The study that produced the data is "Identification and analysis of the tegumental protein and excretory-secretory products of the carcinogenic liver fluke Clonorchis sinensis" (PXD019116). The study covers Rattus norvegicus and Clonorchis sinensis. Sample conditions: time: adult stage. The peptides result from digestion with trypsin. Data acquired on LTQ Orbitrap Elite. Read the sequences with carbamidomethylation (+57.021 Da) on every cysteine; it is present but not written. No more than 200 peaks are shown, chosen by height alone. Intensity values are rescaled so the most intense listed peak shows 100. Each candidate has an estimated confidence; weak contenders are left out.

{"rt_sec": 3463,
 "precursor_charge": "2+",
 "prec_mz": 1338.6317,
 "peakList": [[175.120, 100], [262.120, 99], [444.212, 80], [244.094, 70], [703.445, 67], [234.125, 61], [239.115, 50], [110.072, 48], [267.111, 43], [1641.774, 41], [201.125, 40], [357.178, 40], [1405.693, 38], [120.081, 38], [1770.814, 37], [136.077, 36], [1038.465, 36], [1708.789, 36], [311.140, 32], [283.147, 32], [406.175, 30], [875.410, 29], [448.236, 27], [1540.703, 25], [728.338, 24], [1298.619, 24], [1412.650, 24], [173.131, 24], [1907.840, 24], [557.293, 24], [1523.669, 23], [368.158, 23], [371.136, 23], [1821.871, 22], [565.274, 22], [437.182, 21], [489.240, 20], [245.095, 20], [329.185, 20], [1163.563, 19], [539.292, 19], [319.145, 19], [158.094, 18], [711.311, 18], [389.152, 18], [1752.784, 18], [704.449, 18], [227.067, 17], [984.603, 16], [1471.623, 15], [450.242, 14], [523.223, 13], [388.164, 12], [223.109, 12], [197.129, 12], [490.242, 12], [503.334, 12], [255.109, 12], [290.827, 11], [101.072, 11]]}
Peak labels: y1 +R 175.120; y4 +FQD 565.274; y5 +Y 728.338; y6 +F 875.410; y7 +Y 1038.465; y9 +FI 1298.619; y10 +N 1412.650; y11 +Q 1540.703; y12 +T 1641.774; y13 +E 1770.814; y14 +H 1907.840; b2 +NF 262.120; b3 +G 319.145; b4 +S 406.175; y1-NH3 158.094; y5-NH3 711.311; y11-NH3 1523.669; y13-H2O 1752.784; b2-NH3 245.095; b4-H2O 388.164; b4-NH3 389.152; a2 234.125; VT-CO internal 173.131; VT internal 201.125; TH internal 239.115; QD internal 244.094; HE internal 267.111; YF internal 311.140; THE internal 368.158; imm. Q 101.072; imm. H 110.072; imm. F 120.081; imm. Y 136.077
Peptide: NFGSYVTHETQNFIYFYFQDR (0.99)
PTMs: none; Formula: C126H166N30O36; Calculated mass: 2675.2081 Da; Cleavages seen: 14 of 20; Residues whose order the peaks leave open: N1-F2, Y5-T7, F13-I14, F18-D20